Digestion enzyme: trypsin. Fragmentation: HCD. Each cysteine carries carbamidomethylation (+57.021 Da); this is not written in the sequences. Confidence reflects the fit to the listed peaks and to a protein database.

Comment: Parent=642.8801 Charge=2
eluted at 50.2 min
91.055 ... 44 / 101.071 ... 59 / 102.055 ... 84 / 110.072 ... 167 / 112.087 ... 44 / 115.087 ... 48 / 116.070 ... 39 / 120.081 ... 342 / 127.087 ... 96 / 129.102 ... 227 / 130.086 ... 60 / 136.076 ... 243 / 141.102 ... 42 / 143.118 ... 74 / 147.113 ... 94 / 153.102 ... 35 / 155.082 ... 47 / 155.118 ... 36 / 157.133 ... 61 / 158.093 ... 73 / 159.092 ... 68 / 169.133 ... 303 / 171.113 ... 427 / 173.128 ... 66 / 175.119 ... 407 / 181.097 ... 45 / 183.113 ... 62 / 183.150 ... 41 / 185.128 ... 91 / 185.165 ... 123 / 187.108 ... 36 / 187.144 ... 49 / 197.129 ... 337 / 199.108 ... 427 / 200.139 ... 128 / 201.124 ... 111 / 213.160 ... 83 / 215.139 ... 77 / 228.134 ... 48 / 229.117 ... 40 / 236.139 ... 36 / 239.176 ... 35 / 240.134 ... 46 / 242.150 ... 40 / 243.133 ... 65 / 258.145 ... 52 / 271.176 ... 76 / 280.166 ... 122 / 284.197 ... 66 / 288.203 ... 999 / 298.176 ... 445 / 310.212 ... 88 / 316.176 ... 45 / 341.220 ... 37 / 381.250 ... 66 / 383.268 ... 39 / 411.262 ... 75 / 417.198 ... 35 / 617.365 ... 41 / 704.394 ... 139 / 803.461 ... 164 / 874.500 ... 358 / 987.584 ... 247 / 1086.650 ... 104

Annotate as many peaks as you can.
175.12 -> y1, 288.20 -> y2, 617.37 -> y5, 704.39 -> y6, 803.46 -> y7, 874.50 -> y8, 987.58 -> y9, 1086.65 -> y10, 199.11 -> b2, 298.18 -> b3, 411.26 -> b4, 158.09 -> y1-NH3, 271.18 -> y2-NH3, 181.10 -> b2-H2O, 280.17 -> b3-H2O, 171.11 -> a2, 383.27 -> a4, 157.13 -> int(IA-CO), 169.13 -> int(PV-CO), 173.13 -> int(SL-CO), 183.11 -> int(SL-H2O), 185.13 -> int(IA), 185.17 -> int(VI-CO), 187.11 -> int(VS), 187.14 -> int(LT-CO), 197.13 -> int(PV), 201.12 -> int(SL), 213.16 -> int(VI), 215.14 -> int(LT), 229.12 -> int(DI), 240.13 -> int(AVS-H2O), 258.15 -> int(AVS), 284.20 -> int(VIA), 310.21 -> int(PVI), 381.25 -> int(PVIA), 417.20 -> int(SLTD), 112.09 -> immonium R-NH3

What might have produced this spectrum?
TPVIAVSLTDIR - secure

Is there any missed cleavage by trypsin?
The peptide contains none.

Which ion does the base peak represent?
m/z 288.203 = y2; the last 2 residues (IR), charge 1+.